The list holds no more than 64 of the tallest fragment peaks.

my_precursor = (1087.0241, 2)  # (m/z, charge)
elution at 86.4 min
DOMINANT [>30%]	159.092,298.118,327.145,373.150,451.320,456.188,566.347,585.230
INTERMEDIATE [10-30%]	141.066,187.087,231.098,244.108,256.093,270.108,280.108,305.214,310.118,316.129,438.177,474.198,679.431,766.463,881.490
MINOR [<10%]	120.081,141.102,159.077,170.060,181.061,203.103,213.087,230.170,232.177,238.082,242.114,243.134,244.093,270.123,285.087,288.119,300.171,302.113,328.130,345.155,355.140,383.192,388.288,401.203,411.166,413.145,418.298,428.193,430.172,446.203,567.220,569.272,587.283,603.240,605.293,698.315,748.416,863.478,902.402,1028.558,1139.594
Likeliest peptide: (ac)-SWGTELWDQFDSLDK(tmtpro) [99%]
Theoretical neutral mass: 2172.0336 Da
Mass error: +0.0 ppm
Bonds covered: 11 of 14
Measured neutral mass: 2172.034 Da
Stretches of unproven order: S1-W2, L6-W7, D8-Q9
Explained peaks: [(120.081, "imm(F)"), (141.066, "int. GT-H2O"), (159.077, "int. GT"), (159.092, "imm(W)"), (203.103, "int. TE-CO"), (213.087, "int. TE-H2O"), (231.098, "int. TE"), (243.134, "int. EL"), (244.093, "int. DQ"), (244.108, "int. WG"), (270.108, "int. GTE-H2O"), (288.119, "int. GTE"), (298.118, "b2-H2O"), (300.171, "int. LW"), (302.113, "int. WD"), (305.214, "intact tag"), (316.129, "b2"), (345.155, "a3"), (355.140, "b3-H2O"), (373.150, "b3"), (401.203, "int. GTEL"), (430.172, "int. WDQ"), (446.203, "a4"), (451.320, "y1"), (456.188, "b4-H2O"), (474.198, "b4"), (566.347, "y2"), (585.230, "b5-H2O"), (603.240, "b5"), (679.431, "y3"), (698.315, "b6-H2O"), (766.463, "y4"), (863.478, "y5-H2O"), (881.490, "y5"), (902.402, "b7"), (1028.558, "y6"), (1139.594, "y7-NH3")]

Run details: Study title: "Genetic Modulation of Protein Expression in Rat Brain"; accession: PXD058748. The sample derives from Rattus norvegicus. Sample details: material: whole brain. Protein digestion was performed with trypsin. Acquisition: HCD on Orbitrap Fusion.